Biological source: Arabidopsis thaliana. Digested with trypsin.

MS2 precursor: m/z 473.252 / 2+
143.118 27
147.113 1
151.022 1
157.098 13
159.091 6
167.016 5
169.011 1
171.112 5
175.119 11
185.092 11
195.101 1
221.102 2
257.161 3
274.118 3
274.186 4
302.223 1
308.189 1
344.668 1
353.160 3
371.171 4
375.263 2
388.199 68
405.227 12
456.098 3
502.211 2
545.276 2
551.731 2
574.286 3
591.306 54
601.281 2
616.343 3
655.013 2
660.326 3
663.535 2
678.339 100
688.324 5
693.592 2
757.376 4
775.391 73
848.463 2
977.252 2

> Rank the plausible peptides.
GLPSWMVR [0.99]

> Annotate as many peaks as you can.
678.339 y5
775.391 y6
388.199 y6²⁺
591.306 y4
143.118 a2
157.098 internal-PS-CO
405.227 y3
175.119 y1
185.092 internal-PS
159.091 immonium W
171.112 b2
757.376 y6-H2O
274.186 y2
371.171 internal-PSW
274.118 internal-SW
660.326 y5-H2O
257.161 y2-NH3
353.160 internal-PSW-H2O
574.286 y4-NH3
502.211 internal-PSWM
601.281 internal-PSWMV

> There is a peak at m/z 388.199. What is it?
The peak at m/z 388.199 belongs to y6²⁺, i.e. the last 6 residues (PSWMVR), charge 2+.